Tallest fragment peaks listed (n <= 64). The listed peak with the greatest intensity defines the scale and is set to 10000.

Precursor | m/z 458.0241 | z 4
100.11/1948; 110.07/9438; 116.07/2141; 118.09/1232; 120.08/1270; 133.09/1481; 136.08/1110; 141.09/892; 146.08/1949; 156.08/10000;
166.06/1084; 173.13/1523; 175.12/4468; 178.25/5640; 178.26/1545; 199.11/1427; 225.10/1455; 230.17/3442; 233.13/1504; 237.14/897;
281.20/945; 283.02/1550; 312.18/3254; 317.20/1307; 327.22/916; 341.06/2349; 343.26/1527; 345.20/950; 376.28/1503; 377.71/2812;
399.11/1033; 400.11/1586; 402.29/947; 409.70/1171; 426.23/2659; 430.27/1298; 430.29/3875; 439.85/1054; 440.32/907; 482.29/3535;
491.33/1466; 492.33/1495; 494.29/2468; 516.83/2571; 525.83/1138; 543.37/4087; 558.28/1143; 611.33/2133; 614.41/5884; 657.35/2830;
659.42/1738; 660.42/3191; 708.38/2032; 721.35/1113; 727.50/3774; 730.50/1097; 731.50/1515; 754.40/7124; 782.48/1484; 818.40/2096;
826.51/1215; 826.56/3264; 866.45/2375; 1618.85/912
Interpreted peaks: {"immonium H": 110.07, "y1": 175.12, "tag ion": 230.17, "y2": 312.18, "b1": 317.20, "a2": 402.29, "b2": 430.29, "y4": 482.29, "b8-H2O(2+)": 516.83, "b8(2+)": 525.83, "b3": 543.37, "y5": 611.33, "b4": 614.41, "y6": 708.38, "b5": 727.50, "b6": 826.56, "y8": 866.45}
Match: [TMT6plex]-SILAIVHSAPEGIHR (prob. 0.99)
Theoretical neutral mass: 1828.0522 Da; Precursor mass error: +8.2 ppm; Share of listed intensity explained: 39%; From protein: Pyruvate phosphate dikinase PEP/pyruvate-binding (Dhaf_1117, B8FZV3)

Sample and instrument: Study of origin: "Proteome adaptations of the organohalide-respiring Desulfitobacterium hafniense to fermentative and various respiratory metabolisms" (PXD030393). Species of origin: Desulfitobacterium hafniense DCB-2. Sample details: strain: DCB-2; material: cells; extract: OFF-Gel peptide fraction; fraction: 10. Peptides were produced with trypsin as the protease. Instrument: Orbitrap Fusion Lumos (fragmentation by HCD).